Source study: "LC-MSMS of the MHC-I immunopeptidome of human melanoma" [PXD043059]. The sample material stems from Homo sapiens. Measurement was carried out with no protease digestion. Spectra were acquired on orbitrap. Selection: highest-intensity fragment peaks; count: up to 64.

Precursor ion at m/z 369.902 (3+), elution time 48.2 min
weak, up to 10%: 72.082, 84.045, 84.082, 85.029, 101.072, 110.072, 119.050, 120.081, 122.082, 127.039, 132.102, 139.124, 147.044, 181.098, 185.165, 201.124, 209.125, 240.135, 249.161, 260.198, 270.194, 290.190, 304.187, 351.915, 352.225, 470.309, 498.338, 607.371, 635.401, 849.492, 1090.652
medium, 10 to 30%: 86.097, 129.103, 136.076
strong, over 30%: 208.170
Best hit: VLADIKKAHL, probability 0.40
Ion assignments: 72.082 -> immonium V | 84.082 -> immonium K-17 | 86.097 -> immonium L/I | 110.072 -> immonium H | 132.102 -> y1 | 185.165 -> a2